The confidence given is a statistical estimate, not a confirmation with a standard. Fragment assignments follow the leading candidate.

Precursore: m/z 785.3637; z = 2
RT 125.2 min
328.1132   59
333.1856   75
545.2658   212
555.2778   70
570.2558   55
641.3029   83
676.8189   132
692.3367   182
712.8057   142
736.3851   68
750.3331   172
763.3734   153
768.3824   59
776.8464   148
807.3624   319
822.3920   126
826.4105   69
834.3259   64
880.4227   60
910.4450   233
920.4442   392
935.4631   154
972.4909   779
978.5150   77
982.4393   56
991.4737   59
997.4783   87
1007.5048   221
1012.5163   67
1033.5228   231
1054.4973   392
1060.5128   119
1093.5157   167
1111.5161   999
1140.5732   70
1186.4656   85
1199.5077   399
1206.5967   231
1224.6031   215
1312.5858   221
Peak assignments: 333.19 y3, 545.27 y5, 692.34 y6, 763.37 y7, 910.45 y8, 997.48 y9, 1054.50 y10, 1111.52 y11, 1224.60 y12, 807.36 b8, 1093.52 y11-H2O, 1206.60 y12-H2O, 328.11 b3-H2O, 776.85 parent-NH3 2+
What it could be:
1. DTELGGSFAFPDSAR (99%)
Precursor error: +1.4 ppm; Backbone bonds with an ion: 9 of 14; Protein: Transmembrane protein (TGRH88_050690, A0A7J6JWS7); Protein positions: 405-419; Neutral mass: 1568.713 Da; Order taken from the database: D1-E3, P11-D12, S13-R15

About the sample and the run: The study covers Homo sapiens and Toxoplasma gondii RH. Sample conditions: strain: RH AP2XII-1 mAID / AP2XI-2 mAID; material: infected human foreskin fibroblast cells; genotype: AP2XII-1 and AP2XI-2 conditional double knockdown (auxin-inducible degron); treatment: indole-3-acetic acid (AP2 depletion); time: 48 h; medium: DMEM with 10% fetal bovine serum. The proteins were cleaved with trypsin. MS/MS acquired on Q Exactive HF.